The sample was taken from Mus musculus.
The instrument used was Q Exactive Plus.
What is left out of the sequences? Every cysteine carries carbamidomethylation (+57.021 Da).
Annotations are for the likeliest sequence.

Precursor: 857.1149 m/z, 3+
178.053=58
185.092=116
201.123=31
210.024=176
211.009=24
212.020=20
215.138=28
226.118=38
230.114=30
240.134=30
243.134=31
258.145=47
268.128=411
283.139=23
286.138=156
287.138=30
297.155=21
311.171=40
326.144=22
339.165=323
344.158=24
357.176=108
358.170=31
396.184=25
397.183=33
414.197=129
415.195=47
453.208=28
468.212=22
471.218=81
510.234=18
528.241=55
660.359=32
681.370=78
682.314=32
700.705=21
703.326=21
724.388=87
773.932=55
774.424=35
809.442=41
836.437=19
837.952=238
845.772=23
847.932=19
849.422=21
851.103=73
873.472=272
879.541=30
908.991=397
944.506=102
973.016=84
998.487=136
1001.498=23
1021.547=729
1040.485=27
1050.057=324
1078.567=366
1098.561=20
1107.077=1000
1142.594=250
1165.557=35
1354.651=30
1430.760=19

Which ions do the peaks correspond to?
660.36 y14(2+) | 724.39 y16(2+) | 809.44 y18(2+) | 837.95 y19(2+) | 873.47 y20(2+) | 908.99 y21(2+) | 944.51 y22(2+) | 973.02 y23(2+) | 1021.55 y24(2+) | 1050.06 y25(2+) | 1078.57 y26(2+) | 1107.08 y27(2+) | 1142.59 y28(2+) | 185.09 b2 | 286.14 b3 | 357.18 b4 | 414.20 b5 | 471.22 b6 | 528.24 b7 | 682.31 b9 | 1098.56 y27-NH3(2+) | 268.13 b3-H2O | 339.17 b4-H2O | 396.18 b5-H2O | 453.21 b6-H2O | 510.23 b7-H2O | 258.15 a3 | 851.10 parent-H2O(3+) | 226.12 int. PGA | 230.11 int. TAG | 283.14 int. GPGA | 287.14 int. TAGG | 297.16 int. PGAA | 415.20 b5 M+1

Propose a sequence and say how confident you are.
[+42.0106]-AATAGGGPGAAAGAVGAGGAAAASGLAVYRR
Probability: 0.99